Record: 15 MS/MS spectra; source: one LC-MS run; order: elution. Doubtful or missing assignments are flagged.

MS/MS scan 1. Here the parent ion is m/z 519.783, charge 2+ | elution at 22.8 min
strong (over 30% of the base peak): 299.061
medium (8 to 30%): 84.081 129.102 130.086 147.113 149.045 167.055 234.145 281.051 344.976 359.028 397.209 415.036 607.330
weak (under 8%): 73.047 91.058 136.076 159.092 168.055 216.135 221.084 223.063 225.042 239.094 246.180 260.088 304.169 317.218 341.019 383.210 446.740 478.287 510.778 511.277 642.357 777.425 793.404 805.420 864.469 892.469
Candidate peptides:
- LRDVSAYSK (confidence 0.70)
- other (confidence 0.30)
Fragment annotation: {"147.11": "y1", "129.10": "y1-H2O", "397.21": "y3", "234.15": "y2", "130.09": "y1-NH3", "84.08": "immonium K-NH3", "136.08": "immonium Y", "642.36": "b6", "805.42": "b7", "777.43": "a7", "511.28": "precursor-H2O++ M+1", "510.78": "precursor-H2O++", "216.14": "y2-H2O"}

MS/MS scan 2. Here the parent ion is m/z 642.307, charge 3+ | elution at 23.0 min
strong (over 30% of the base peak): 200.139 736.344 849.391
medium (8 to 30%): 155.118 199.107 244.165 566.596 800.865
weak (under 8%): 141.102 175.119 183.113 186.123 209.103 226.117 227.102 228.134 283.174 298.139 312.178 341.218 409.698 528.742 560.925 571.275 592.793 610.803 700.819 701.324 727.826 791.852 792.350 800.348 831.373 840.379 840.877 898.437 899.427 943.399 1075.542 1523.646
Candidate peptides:
- NIPEASGRSDQQAQMHR (confidence 0.99)
Fragment annotation: {"849.39": "y15++", "200.14": "a2", "736.34": "y13++", "566.60": "y15+++", "800.87": "y14++", "199.11": "int PE-CO", "227.10": "int PE", "228.13": "b2", "175.12": "y1", "701.32": "y12++ M+1", "840.88": "y15-NH3++", "700.82": "y12++", "898.44": "y7", "792.35": "y14-NH3++", "727.83": "y13-NH3++", "791.85": "y14-H2O++", "298.14": "int PEA", "571.28": "y4", "312.18": "y2", "840.38": "y15-H2O++"}

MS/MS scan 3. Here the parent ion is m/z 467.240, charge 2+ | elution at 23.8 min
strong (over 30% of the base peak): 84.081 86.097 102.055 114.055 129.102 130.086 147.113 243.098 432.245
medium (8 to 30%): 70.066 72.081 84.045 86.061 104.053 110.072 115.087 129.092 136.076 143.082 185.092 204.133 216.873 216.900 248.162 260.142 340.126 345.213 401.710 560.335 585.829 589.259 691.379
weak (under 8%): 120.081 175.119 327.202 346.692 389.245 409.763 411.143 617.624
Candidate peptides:
- [+42.0106]-AEMKSPTK (confidence 0.99)
Fragment annotation: {"129.10": "y1-H2O", "84.08": "immonium K-NH3", "102.06": "immonium E", "114.06": "b1", "147.11": "y1", "130.09": "y1-NH3", "243.10": "b2", "432.25": "y4", "401.71": "y7-H2O++", "345.21": "y3", "560.34": "y5", "70.07": "immonium P", "84.05": "immonium E-H2O", "104.05": "immonium M", "260.14": "int MK", "691.38": "y6", "86.06": "a1", "589.26": "b5", "185.09": "int SP", "248.16": "y2", "327.20": "y3-H2O"}

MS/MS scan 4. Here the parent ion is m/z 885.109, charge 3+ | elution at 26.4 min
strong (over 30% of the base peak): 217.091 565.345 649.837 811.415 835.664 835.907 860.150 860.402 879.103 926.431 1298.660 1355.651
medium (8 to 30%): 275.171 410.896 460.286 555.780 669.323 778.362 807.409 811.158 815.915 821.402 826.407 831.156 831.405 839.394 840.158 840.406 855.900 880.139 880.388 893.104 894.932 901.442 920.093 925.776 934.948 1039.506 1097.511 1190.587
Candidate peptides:
- ATPRPDSNSLASSAPATKDNPDGKQK (confidence 0.90)
Fragment annotation: {"1298.66": "y12", "649.84": "y12++", "1355.65": "b14", "926.43": "b9", "879.10": "precursor-H2O+++", "901.44": "y8", "669.32": "b14-H2O++", "460.29": "y4", "1039.51": "b10", "555.78": "b11++", "1097.51": "b22++", "275.17": "y2", "839.39": "b8"}

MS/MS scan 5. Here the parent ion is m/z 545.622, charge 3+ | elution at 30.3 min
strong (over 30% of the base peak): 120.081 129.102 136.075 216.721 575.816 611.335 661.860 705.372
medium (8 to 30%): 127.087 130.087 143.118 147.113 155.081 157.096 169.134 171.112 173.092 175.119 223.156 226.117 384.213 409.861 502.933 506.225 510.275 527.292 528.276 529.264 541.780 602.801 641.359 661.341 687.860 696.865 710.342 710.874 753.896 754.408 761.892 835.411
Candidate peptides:
- AGPSTAPGTGRHWALR (confidence 0.90)
Fragment annotation: {"705.37": "y13++", "575.82": "y10++", "661.86": "y12++", "611.34": "y11++", "175.12": "y1", "502.93": "y14+++", "173.09": "int TA", "753.90": "y14++", "527.29": "y9++", "155.08": "int GP", "127.09": "int GP-CO", "696.87": "y13-NH3++", "226.12": "b3"}

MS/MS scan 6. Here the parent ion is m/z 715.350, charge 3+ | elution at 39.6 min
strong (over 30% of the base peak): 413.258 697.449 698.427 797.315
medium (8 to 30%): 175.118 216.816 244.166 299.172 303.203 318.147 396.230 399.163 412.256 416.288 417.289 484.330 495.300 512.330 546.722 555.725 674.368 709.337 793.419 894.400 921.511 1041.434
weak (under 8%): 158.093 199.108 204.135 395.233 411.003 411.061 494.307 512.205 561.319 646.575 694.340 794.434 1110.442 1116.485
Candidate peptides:
- RDSHADDPESIKTQELFR (confidence 0.90)
Fragment annotation: {"797.32": "b7", "674.37": "y11++", "793.42": "y6", "921.51": "y7", "546.72": "b10-H2O++", "175.12": "y1", "555.73": "b10++", "399.16": "b7++", "561.32": "y9++", "1110.44": "b10", "512.21": "b9++", "158.09": "y1-NH3"}

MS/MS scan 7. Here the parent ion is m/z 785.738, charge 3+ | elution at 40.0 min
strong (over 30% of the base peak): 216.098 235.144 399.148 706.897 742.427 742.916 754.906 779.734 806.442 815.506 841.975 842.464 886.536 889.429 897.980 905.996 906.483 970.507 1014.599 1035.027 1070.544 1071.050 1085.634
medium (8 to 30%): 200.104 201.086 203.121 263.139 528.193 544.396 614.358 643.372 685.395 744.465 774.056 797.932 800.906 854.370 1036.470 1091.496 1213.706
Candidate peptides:
- QSAEEQAQAQAQAQAAAEKLRK (confidence 0.99)
Fragment annotation: {"779.73": "precursor-H2O+++", "841.98": "y16++", "742.43": "y14++", "906.00": "y17++", "970.51": "y18++", "1071.05": "y20++ M+1", "1014.60": "y9", "1085.63": "y10", "886.54": "y8", "806.44": "y15++", "216.10": "b2", "399.15": "b4-NH3", "1035.03": "y19++", "1070.54": "y20++", "815.51": "y7", "706.90": "y13++", "201.09": "int AE", "744.47": "y6", "854.37": "b8-H2O", "544.40": "y4", "528.19": "b5-NH3", "797.93": "y15-NH3++", "1213.71": "y11"}

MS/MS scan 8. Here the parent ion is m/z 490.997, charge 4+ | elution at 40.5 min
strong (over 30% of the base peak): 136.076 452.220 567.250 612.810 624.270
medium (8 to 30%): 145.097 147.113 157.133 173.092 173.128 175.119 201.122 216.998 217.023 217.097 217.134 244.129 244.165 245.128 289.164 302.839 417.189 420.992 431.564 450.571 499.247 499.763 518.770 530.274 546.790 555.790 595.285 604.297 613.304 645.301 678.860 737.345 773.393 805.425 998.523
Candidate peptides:
- RMEIDKHSLNIGDYNR (confidence 0.99)
Fragment annotation: {"624.27": "y5", "452.22": "y3", "567.25": "y4", "612.81": "b10++", "136.08": "immonium Y", "175.12": "y1", "417.19": "b3", "604.30": "b10-NH3++", "645.30": "b5", "499.25": "b8++", "289.16": "y2", "173.13": "int SL-CO", "737.35": "y6", "555.79": "b9++", "244.13": "int DK", "201.12": "int SL", "546.79": "b9-H2O++", "773.39": "b6", "530.27": "b4"}

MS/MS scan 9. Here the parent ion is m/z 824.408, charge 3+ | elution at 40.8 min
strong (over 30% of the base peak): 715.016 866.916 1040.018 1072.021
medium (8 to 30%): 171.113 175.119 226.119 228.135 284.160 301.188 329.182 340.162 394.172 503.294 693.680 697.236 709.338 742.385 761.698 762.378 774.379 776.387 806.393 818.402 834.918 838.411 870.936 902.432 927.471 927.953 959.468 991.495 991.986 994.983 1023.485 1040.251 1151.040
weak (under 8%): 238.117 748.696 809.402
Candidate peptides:
- AVGTPGANAGGAGPGISAM[+15.9949]SRGDLSQR (confidence 0.90)
Fragment annotation: {"1072.02": "y23++", "1040.02": "y23-CH4SO++", "866.92": "y18++", "959.47": "y20++", "902.43": "y19++", "834.92": "y18-CH4SO++", "329.18": "b4", "503.29": "y4", "1023.49": "y22++", "838.41": "y17++", "171.11": "b2", "774.38": "y15++", "228.14": "b3", "226.12": "int PGA", "994.98": "y21++", "1151.04": "y25++", "991.50": "y22-CH4SO++", "742.39": "y15-CH4SO++", "175.12": "y1", "340.16": "int PGAN", "301.19": "a4", "818.40": "precursor-H2O+++", "748.70": "y24+++"}

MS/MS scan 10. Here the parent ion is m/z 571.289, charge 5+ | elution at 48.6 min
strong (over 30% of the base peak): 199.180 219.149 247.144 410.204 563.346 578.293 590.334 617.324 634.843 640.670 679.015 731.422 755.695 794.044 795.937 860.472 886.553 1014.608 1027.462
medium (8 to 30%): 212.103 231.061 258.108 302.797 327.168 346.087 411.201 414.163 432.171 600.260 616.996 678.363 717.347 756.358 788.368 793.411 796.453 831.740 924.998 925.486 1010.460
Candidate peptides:
- FVLLDDDDAEEEGPKPGLGGRRPGGAGK (confidence 0.90)
Fragment annotation: {"219.15": "a2", "794.04": "y24+++", "247.14": "b2", "860.47": "y18++", "731.42": "y16++", "755.70": "y23+++", "640.67": "y20+++", "679.02": "y21+++", "795.94": "y17++", "590.33": "y13++", "617.00": "y19+++", "717.35": "y22+++", "212.10": "int PGG", "231.06": "int DD", "831.74": "y25+++", "925.00": "y19++", "346.09": "int DDD"}

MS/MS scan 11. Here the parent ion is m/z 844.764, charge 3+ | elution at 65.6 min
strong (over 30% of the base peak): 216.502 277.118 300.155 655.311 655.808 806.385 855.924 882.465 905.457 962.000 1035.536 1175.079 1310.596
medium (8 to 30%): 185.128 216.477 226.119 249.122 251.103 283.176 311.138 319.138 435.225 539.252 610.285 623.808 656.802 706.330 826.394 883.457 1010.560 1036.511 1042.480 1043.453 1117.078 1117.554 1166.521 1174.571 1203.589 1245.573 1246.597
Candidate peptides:
- LADYFIVVGYDHEKPAGPGEGLGK (confidence 0.90)
Fragment annotation: {"905.46": "y18++", "962.00": "y19++", "1035.54": "y20++", "882.47": "y10", "300.16": "b3", "855.92": "y17++", "806.39": "y16++", "1175.08": "y22++ M+1", "610.29": "b5", "185.13": "b2", "226.12": "int PAG", "1174.57": "y22++", "311.14": "int YF", "539.25": "int DYFI", "1010.56": "y11"}

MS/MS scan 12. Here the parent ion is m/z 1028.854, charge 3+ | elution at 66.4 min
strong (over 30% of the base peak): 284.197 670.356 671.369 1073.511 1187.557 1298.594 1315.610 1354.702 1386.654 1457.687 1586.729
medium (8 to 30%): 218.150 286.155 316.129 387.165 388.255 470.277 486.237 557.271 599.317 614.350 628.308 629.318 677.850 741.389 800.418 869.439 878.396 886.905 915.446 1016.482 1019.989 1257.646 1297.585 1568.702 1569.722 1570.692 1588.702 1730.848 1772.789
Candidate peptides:
- HASAAASKEDSWTLFKPPPVFPVDNSSAK (confidence 0.60)
- other (confidence 0.40)
Fragment annotation: {"1354.70": "y13", "677.85": "y13++", "218.15": "y2", "629.32": "y12++", "1257.65": "y12", "1730.85": "b16"}
Probable co-eluting peptide: LAVWEAAQNGTDEGPEGLAK [z=2] - b3 284.20, y4 388.26, b4 470.28, b5 599.32, y6 614.35, b6 670.36, y7 671.37, b7 741.39, y8 800.42, y9 915.45, y10 1016.48, y11 1073.51, y12 1187.56, y13 1315.61, y14 1386.65, y15 1457.69, y16 1586.73

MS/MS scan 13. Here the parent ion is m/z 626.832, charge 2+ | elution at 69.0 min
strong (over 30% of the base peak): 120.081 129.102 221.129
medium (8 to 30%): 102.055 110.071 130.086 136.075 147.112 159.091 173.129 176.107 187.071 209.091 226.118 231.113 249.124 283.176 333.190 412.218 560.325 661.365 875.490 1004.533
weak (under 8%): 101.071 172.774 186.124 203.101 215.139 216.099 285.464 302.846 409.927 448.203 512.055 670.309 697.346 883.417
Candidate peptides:
- FTETLTNIWK (confidence 0.99)
Fragment annotation: {"120.08": "immonium F", "129.10": "y1-H2O", "221.13": "a2", "231.11": "b2-H2O", "875.49": "y7", "333.19": "y2", "147.11": "y1", "661.37": "y5", "1004.53": "y8", "159.09": "immonium W", "249.12": "b2", "102.06": "immonium E", "130.09": "y1-NH3", "560.33": "y4", "215.14": "int TL", "216.10": "int TN"}

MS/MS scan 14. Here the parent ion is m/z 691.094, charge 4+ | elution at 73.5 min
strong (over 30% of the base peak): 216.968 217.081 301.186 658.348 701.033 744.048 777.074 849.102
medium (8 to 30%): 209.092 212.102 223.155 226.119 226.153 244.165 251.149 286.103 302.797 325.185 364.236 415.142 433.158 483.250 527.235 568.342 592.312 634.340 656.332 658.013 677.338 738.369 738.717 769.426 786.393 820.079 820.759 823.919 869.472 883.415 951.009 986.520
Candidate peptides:
- SESEVEEAAAIIAQRPDNPREFFR (confidence 0.90)
Fragment annotation: {"744.05": "y19+++", "217.08": "b2", "849.10": "y22+++", "777.07": "y20+++", "701.03": "y18+++", "658.35": "y10-H2O++", "483.25": "y7++", "634.34": "y16+++", "658.01": "y17+++", "986.52": "y17++", "433.16": "b4", "820.08": "y21+++", "951.01": "y16++", "677.34": "int PREFF", "286.10": "b3-H2O", "212.10": "int NP", "415.14": "b4-H2O"}

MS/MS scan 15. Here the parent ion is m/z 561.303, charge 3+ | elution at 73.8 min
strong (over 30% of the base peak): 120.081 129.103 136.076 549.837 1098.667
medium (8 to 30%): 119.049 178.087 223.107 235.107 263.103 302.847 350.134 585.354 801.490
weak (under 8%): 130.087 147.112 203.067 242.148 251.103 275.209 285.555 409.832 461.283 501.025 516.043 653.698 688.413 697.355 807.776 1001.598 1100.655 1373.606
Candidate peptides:
- YSDFAPSLLQVWKK (confidence 0.99)
Fragment annotation: {"136.08": "immonium Y", "549.84": "y9++", "1098.67": "y9", "129.10": "y1-H2O", "120.08": "immonium F", "223.11": "a2", "350.13": "int SDF", "235.11": "int DF-CO", "263.10": "int DF", "585.35": "y10++", "801.49": "y6", "130.09": "y1-NH3", "688.41": "y5", "147.11": "y1", "251.10": "b2", "1001.60": "y8", "275.21": "y2", "461.28": "y3", "203.07": "int SD", "242.15": "int LQ"}

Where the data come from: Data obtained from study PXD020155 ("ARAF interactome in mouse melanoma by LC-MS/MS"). The sample was obtained from Mus musculus. Sample details: strain: NRAS-mutated mouse melanoma cells; material: cultured melanoma cells; medium: HAM F-12 with 10% fetal bovine serum; extract: anti-ARAF immunoprecipitation, on-bead tryptic digest. Digestion protease: trypsin. Instrument: Q Exactive HF-X; fragmentation: HCD.